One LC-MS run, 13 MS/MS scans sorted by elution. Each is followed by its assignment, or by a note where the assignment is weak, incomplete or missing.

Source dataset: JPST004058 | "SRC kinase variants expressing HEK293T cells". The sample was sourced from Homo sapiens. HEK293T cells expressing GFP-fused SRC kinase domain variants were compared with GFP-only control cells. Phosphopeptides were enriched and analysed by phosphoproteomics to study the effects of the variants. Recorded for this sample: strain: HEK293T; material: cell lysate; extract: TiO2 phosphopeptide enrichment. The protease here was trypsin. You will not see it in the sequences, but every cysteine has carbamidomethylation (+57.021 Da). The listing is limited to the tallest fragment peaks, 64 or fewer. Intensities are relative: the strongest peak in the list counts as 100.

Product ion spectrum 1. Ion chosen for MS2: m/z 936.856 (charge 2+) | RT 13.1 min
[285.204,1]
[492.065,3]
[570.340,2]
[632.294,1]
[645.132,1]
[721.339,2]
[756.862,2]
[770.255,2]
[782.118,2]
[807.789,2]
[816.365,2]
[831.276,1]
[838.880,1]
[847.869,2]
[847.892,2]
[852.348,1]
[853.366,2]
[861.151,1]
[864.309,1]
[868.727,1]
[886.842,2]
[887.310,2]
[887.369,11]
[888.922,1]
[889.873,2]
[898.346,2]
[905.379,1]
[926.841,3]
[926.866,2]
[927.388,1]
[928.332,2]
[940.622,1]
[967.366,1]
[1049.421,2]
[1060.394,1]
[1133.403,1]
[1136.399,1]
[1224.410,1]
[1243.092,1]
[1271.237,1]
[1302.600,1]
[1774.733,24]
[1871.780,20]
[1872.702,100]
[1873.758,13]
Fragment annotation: y9 (1136.399) | b2 +RK (285.204) | b5 +PST (570.340) | b7 +S[+79.9663]D (852.348) | p-NH3++ (928.332) | p (1872.702)
Candidates, best first:
1. RKPSTS[+79.9663]DDSDS[+79.9663]NFEK (25%)
2. RKPSTS[+79.9663]DDS[+79.9663]DSNFEK (25%)
3. RKPS[+79.9663]TSDDSDS[+79.9663]NFEK (10%)
4. RKPS[+79.9663]TSDDS[+79.9663]DSNFEK (10%)

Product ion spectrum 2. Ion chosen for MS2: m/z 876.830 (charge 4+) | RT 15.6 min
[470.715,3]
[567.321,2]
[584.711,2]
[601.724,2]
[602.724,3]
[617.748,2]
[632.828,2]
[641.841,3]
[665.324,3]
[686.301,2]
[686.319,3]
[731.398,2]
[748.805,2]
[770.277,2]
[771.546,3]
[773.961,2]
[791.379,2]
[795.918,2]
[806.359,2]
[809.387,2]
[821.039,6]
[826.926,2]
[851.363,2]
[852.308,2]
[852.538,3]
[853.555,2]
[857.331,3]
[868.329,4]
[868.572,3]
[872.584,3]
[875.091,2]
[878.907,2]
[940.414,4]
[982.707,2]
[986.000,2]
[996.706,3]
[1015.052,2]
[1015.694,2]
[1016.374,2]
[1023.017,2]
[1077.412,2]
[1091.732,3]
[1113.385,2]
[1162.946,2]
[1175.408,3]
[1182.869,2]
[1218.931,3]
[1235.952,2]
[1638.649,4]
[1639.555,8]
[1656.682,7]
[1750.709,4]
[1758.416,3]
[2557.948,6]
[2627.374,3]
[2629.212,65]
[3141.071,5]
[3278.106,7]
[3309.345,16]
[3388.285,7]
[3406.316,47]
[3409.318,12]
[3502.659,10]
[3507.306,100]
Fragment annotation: y10 (940.414) | y10++ (470.715) | y24++ (1235.952) | y25 +S (2557.948) | y30 (3141.071) | y31 +H (3278.106) | y31++ (1639.555) | b6 (665.324) | b31+++ (1091.732) | y9-H2O (851.363) | y23-NH3++ (1162.946) | b9-H2O (1016.374) | b11-H2O++ (601.724) | p-NH3++++ (872.584)
Candidates, best first:
1. LIHGEDS[+79.9663]DSEGEEEGRGSSGCS[+79.9663]EAGGAGHEEGR (15%)
2. LIHGEDS[+79.9663]DS[+79.9663]EGEEEGRGSSGCSEAGGAGHEEGR (10%)
3. LIHGEDS[+79.9663]DSEGEEEGRGSS[+79.9663]GCSEAGGAGHEEGR (10%)
4. LIHGEDS[+79.9663]DSEGEEEGRGS[+79.9663]SGCSEAGGAGHEEGR (10%)

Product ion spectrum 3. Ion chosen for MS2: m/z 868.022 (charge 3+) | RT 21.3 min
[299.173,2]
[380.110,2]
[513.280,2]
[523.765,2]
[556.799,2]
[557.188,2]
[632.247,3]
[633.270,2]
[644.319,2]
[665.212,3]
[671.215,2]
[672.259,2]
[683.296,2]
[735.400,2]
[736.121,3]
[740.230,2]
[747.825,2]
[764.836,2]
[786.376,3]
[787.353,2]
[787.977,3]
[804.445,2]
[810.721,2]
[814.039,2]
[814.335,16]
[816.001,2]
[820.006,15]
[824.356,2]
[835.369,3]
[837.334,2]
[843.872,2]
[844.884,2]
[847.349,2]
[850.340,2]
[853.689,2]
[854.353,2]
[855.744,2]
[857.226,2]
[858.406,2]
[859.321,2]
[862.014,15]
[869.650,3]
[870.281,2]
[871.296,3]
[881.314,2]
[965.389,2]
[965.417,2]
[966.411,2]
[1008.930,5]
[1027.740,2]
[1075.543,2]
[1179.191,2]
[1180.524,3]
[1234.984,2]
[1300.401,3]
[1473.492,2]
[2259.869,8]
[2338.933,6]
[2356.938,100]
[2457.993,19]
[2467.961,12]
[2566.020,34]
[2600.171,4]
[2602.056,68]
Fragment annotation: y6 (735.400) | y12++ (683.296) | y13++ +Y (764.836) | y15++ +SA (843.872) | y17++ +QD (965.417) | y18++ +S (1008.930) | y21 +T[+79.9663]PY (2457.993) | y7-H3PO4 (804.445) | y21-H3PO4++ (1180.524) | p-H3PO4+++ (835.369) | p-H2O+++ (862.014)
Candidates, best first:
1. GST[+79.9663]PYSQDSAYSSSTTS[+79.9663]TSFKPR (10%)
2. GSTPY[+79.9663]SQDSAY[+79.9663]SSSTTSTSFKPR (10%)
3. GST[+79.9663]PYSQDSAY[+79.9663]SSSTTSTSFKPR (5%)
4. GSTPY[+79.9663]SQDSAYSSSTTS[+79.9663]TSFKPR (5%)

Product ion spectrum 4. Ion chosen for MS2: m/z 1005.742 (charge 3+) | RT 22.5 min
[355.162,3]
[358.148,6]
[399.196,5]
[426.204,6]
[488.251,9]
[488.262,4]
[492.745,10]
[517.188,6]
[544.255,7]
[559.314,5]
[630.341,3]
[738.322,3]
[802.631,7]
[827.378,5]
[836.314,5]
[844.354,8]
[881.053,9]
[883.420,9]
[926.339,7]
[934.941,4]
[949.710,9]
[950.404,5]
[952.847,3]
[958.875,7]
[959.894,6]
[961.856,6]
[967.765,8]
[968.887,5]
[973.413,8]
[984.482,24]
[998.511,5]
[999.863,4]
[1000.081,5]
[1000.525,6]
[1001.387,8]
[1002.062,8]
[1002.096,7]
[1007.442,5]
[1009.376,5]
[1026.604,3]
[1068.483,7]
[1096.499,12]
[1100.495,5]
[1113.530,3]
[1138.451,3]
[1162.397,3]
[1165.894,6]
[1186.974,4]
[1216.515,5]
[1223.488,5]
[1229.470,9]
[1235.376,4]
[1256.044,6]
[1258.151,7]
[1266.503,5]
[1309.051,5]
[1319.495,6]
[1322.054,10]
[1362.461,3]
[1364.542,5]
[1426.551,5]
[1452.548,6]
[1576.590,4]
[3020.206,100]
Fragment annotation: y5 (488.262) | y7 +AA (630.341) | y10 +PQE (984.482) | y10++ (492.745) | y11 +E (1113.530) | y16++ (827.378) | y18++ +SK (934.941) | y21++ +DSE (1100.495) | b12 (1362.461) | y11-NH3 (1096.499) | y26-H3PO4++ (1322.054) | b3-H2O (358.148) | b25-H2O++ (1319.495) | p-NH3+++ (1000.081) | int. EPQ (355.162)
Candidates, best first:
1. [+42.0106]-MTTES[+79.9663]GSDSESKPDQEAEPQEAAGAQGR (30%)
2. [+42.0106]-MTTESGS[+79.9663]DSESKPDQEAEPQEAAGAQGR (25%)
3. [+42.0106]-MTT[+79.9663]ESGSDSESKPDQEAEPQEAAGAQGR (20%)
4. [+42.0106]-MT[+79.9663]TESGSDSESKPDQEAEPQEAAGAQGR (10%)
Protein's organism: Homo sapiens

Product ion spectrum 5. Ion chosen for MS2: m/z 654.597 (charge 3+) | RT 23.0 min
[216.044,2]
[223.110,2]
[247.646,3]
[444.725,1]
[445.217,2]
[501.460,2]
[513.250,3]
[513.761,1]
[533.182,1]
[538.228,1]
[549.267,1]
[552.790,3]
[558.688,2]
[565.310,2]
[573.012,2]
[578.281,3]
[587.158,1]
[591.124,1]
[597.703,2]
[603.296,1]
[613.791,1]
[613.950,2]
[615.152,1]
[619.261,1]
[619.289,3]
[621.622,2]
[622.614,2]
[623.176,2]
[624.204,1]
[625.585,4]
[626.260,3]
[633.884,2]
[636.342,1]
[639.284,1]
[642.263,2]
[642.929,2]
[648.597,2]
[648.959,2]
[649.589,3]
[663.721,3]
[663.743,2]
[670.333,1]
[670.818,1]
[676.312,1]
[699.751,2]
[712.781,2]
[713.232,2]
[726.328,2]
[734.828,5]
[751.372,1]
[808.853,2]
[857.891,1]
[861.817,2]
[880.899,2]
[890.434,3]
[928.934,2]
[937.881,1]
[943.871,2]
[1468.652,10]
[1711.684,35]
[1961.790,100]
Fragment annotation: y5 (565.310) | y6 +A (636.342) | y7 +D (751.372) | y8++ +H (444.725) | y9++ +H (513.250) | y13 (1468.652) | y13++ (734.828) | y14 +Y[+79.9663] (1711.684) | y15++ +Y (937.881) | y15+++ (625.585) | b4 (623.176) | b10++ (663.721) | y13-NH3++ (726.328) | b9-NH3++ (597.703) | a2 (223.110) | p-H2O+++ (648.597) | p (1961.790) | imm(Y(ph)) (216.044)
Candidates, best first:
1. SYY[+79.9663]ENAEHHDAGFSVR (60%)
2. SY[+79.9663]YENAEHHDAGFSVR (40%)
Protein's organism: Homo sapiens

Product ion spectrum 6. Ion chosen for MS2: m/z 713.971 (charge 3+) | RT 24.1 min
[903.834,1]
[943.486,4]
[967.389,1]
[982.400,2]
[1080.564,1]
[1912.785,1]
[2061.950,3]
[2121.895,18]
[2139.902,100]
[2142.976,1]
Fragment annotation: y9 (943.486) | y10 +H (1080.564) | p (2139.902)
Candidates, best first:
1. ESRDY[+79.9663]DVDHPGEADSVLR (50%)
2. ES[+79.9663]RDYDVDHPGEADSVLR (5%)

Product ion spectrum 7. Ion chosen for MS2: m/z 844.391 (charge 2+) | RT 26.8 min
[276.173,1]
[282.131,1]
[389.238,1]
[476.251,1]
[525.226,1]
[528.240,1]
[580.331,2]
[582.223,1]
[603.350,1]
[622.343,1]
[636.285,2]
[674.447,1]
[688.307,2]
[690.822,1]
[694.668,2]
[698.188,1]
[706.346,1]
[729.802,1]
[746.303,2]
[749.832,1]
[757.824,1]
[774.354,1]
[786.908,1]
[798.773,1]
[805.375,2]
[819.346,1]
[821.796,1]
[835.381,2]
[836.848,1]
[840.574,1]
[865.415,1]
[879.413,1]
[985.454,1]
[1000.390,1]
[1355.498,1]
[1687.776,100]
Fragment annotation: y3 +ELK (389.238) | b2 +KF (276.173) | b8 (1000.390) | p-H2O++ (835.381) | p (1687.776)
Candidates, best first:
1. KFSAHY[+79.9663]DAVEAELK (55%)

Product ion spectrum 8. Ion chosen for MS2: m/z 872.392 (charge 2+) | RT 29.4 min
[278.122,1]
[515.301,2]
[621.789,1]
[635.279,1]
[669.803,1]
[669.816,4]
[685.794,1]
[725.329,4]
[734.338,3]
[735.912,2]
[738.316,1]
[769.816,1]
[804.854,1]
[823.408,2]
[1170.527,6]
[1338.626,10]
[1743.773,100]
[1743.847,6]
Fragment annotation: y9 (1170.527) | y11 +PA (1338.626) | y11++ (669.816) | y12++ +E (734.338) | y12-H2O++ (725.329) | p-H3PO4++ (823.408) | p (1743.773)
Candidates, best first:
1. FEEPAPLSY[+79.9663]DSRPR (70%)
2. FEEPAPLS[+79.9663]YDSRPR (15%)
Protein's organism: Homo sapiens

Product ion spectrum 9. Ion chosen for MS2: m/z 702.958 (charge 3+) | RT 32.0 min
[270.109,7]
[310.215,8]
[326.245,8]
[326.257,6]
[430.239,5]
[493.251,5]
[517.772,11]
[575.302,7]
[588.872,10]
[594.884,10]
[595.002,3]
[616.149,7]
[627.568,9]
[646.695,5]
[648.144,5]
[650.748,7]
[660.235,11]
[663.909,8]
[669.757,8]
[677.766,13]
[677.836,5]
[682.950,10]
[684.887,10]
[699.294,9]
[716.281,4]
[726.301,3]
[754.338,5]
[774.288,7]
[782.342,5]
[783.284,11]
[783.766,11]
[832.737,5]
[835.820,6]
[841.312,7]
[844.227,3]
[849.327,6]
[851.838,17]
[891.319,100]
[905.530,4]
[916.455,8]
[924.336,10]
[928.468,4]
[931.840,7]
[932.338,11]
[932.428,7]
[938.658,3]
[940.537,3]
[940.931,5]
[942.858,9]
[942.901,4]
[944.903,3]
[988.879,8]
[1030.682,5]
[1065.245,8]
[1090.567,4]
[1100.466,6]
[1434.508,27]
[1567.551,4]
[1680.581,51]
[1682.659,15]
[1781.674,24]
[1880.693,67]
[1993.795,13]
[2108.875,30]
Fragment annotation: y10 (1434.508) | y11++ +M (783.284) | y12 +D (1680.581) | y13++ +T (891.319) | y14 +V (1880.693) | y14+++ (627.568) | y15 +L (1993.795) | b3 +LLV (326.245) | y11-H2O++ (774.288) | y14-H2O++ (931.840) | y14-NH3++ (932.338) | y15-NH3++ (988.879)
Candidates, best first:
1. LLVTDMSDAEQY[+79.9663]RSY[+79.9663]R (85%)
Bond coverage: 6 of 15
Protein's organism: Homo sapiens

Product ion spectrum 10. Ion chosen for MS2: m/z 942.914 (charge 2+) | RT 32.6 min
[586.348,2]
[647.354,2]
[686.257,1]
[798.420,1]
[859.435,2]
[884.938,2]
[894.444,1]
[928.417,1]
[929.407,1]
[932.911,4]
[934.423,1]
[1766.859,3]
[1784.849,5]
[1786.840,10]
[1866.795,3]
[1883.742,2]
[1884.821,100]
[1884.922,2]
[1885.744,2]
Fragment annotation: y6 (647.354) | y8 +PD (859.435) | b8-H3PO4 (928.417) | p (1884.821)
Candidates, best first:
1. KQEAESWS[+79.9663]PDACLGVK (45%)
2. KQEAES[+79.9663]WSPDACLGVK (15%)

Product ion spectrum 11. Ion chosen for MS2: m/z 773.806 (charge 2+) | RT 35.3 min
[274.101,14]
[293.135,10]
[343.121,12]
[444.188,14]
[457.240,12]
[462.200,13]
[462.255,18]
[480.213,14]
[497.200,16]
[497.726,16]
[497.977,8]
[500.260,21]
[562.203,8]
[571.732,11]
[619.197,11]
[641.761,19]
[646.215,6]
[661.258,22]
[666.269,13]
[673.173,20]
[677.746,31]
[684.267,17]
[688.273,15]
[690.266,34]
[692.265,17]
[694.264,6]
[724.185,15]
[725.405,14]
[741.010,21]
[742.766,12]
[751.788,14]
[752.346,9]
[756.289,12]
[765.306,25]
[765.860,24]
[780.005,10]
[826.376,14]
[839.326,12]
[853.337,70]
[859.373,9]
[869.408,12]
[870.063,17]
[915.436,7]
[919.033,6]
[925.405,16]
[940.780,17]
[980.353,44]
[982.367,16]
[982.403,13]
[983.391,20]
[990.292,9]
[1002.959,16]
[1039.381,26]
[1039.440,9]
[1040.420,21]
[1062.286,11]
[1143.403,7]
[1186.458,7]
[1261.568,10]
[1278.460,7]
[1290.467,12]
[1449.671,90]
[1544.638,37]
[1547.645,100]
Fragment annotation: y5 (690.266) | y6 +Y (853.337) | y7 +E (982.367) | y8 +G (1039.381) | y9 +F (1186.458) | b3 +DGT (274.101) | b7 (694.264) | b4-H2O (343.121) | b8-H2O (839.326) | a7 (666.269)
Candidates, best first:
1. DGTSFGEYGGWY[+79.9663]K (85%)
2. DGTSFGEY[+79.9663]GGWYK (5%)
Bond coverage: 6 of 12
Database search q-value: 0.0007
Protein's organism: Homo sapiens

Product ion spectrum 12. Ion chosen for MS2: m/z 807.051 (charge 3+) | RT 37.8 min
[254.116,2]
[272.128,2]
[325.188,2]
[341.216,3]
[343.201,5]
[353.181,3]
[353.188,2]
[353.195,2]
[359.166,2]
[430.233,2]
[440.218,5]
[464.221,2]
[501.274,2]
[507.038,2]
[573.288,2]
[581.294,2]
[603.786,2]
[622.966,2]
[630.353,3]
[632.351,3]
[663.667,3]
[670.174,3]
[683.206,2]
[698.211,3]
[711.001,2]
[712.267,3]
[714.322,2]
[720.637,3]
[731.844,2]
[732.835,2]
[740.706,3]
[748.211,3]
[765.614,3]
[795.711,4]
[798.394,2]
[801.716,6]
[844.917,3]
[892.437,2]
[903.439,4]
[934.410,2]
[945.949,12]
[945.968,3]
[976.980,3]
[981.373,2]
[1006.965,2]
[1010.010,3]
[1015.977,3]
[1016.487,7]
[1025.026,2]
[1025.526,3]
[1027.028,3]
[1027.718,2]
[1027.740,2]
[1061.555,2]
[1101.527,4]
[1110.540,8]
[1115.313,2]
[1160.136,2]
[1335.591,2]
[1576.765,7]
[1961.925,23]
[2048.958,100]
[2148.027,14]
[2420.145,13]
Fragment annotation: y6 (630.353) | y8 +HS[+79.9663] (934.410) | y13++ (731.844) | y15++ +IL (844.917) | y17++ +SD (945.949) | y18 +A (1961.925) | y19 +S (2048.958) | y20 +V (2148.027) | b3 +EAA (272.128) | y19-H2O++ (1015.977) | y20-H3PO4++ (1025.526) | y21-NH3++ (1101.527) | b3-H2O (254.116) | b4-H2O (353.181) | b5-H2O (440.218)
Candidates, best first:
1. EAAVSASDILQESAIHS[+79.9663]PGTVEK (85%)
Bond coverage: 8 of 22
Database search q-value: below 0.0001
Protein's organism: Homo sapiens

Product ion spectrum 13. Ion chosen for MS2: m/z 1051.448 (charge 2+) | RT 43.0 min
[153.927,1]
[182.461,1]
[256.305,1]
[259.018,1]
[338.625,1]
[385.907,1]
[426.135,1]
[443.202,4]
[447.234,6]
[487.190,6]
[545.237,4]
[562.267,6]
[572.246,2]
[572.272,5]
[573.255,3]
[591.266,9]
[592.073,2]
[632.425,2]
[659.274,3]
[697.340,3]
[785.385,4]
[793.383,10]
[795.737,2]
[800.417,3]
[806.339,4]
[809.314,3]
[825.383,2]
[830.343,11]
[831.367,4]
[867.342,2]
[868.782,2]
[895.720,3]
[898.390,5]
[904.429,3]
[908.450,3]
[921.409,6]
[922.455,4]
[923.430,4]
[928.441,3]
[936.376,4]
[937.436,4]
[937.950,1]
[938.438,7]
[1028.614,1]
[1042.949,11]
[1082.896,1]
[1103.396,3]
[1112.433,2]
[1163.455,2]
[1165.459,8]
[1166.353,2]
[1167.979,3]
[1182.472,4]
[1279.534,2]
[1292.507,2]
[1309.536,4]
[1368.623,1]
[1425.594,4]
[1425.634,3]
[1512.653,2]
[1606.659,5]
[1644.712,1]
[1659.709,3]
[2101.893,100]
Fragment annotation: y7 (793.383) | y9 +Y[+79.9663]E (1165.459) | y11 +FL (1425.594) | y12 +S (1512.653) | y13 +F (1659.709) | y13++ (830.343) | b8 (937.436) | b10 +Y[+79.9663]E (1309.536) | y8-H2O (904.429) | y15-NH3++ (921.409) | b5-H2O (572.246) | b6-H2O (659.274) | b7-H2O (806.339) | b9-NH3 (1163.455) | b10-NH3 (1292.507) | p-NH3++ (1042.949) | p (2101.893)
Candidates, best first:
1. ENQAFSFLY[+79.9663]EPNSQGYK (90%)
Bond coverage: 5 of 16
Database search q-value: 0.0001
Protein's organism: Homo sapiens